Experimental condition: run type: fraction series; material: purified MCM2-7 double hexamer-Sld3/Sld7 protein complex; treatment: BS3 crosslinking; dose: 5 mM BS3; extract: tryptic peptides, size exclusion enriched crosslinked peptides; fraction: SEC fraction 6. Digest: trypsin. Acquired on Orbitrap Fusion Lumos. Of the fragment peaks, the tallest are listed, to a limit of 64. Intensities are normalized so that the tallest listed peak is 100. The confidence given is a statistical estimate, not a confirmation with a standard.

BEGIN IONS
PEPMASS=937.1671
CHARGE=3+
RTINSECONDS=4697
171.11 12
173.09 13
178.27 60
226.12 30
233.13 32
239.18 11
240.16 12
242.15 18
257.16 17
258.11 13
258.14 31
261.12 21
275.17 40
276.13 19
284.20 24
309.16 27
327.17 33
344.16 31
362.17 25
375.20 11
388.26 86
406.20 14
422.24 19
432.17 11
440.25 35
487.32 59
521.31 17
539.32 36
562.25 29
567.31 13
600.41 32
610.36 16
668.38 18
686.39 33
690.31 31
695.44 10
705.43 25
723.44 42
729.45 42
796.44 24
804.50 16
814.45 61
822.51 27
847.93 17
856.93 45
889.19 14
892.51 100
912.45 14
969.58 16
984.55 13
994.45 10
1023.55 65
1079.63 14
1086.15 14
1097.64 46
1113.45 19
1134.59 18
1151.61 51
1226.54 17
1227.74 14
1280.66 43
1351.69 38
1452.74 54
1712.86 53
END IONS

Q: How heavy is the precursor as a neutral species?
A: The calculation (m/z − 1.00728) × 3 returns 2808.479 Da.

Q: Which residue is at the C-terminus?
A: K, that is, lysine.

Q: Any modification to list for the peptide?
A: The answer is no.

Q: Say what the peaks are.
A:
- y2 +QK, 275.17
- y3 +I, 388.26
- y4 +V, 487.32
- y5 +I, 600.41
- y6 +E, 729.45
- y7 +Y, 892.51
- y8 +M, 1023.55
- y9 +Q, 1151.61
- y10 +E, 1280.66
- y11 +A, 1351.69
- y12 +T, 1452.74
- y14 +PY, 1712.86
- y14(2+), 856.93
- b2 +GL, 171.11
- b3 +L, 284.20
- b6 +PQT, 610.36
- b7 +I, 723.44
- b8 +V, 822.51
- b9 +F, 969.58
- b10 +Q, 1097.64
- y2-H2O, 257.16
- y2-NH3, 258.14
- y9-NH3, 1134.59
- y9-H2O(2+), 567.31
- y14-H2O(2+), 847.93
- y15-NH3(2+), 912.45
- b7-H2O, 705.43
- b8-H2O, 804.50
- b10-H2O, 1079.63
- a7, 695.44
- internal TA, 173.09
- internal PQ, 226.12
- internal PY-CO, 233.13
- internal IQ, 242.15
- internal EQ, 258.11
- internal PY, 261.12
- internal FQ, 276.13
- internal PQT-H2O, 309.16
- internal PQT, 327.17
- internal PYT-H2O, 344.16
- internal PYT, 362.17
- internal VFQ, 375.20
- internal YEI, 406.20
- internal LPQT, 440.25
- internal PQTIV, 539.32
- internal PYTAE, 562.25
- internal PQTIVF, 686.39
- internal PYTAEQ, 690.31

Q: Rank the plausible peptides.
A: GLLPQTIVFQPYTAEQMYEIVIQK
Probability correct: 0.99